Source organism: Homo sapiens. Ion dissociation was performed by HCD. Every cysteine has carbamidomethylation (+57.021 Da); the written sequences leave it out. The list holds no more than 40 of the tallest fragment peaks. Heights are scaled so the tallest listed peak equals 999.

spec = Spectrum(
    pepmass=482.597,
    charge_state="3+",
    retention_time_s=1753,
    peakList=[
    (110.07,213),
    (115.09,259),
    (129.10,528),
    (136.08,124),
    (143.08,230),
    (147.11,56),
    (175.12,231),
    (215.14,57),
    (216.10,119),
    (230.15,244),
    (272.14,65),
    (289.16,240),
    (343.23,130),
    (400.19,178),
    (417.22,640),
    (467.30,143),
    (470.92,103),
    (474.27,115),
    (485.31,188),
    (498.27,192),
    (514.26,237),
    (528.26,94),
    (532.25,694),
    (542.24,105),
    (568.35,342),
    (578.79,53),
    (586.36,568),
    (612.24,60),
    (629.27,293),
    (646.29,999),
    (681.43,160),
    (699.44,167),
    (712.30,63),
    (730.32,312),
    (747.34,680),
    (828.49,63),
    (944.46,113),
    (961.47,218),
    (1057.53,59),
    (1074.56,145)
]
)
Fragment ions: 175.12 y1+ +R; 289.16 y2+ +N; 417.22 y3+ +Q; 532.25 y4+ +D; 646.29 y5+ +N; 747.34 y6+ +T; 961.47 y8+ +TI; 1074.56 y9+ +I; 485.31 b4+; 586.36 b5+ +T; 699.44 b6+ +I; 272.14 y2-NH3+; 400.19 y3-NH3+; 629.27 y5-NH3+; 730.32 y6-NH3+; 1057.53 y9-NH3+; 467.30 b4-H2O+; 568.35 b5-H2O+; 681.43 b6-H2O+; 215.14 int. IT; 216.10 int. TN; 343.23 int. KIT
Peptide: KN(deam)KITITNDQNR, 99%
Modifications: deamidation on N2; Formula: C59H104N20O22; Monoisotopic mass: 1444.7634 Da; Intensity explained: 70%; Cleavages seen: 9 of 11; Organism: Homo sapiens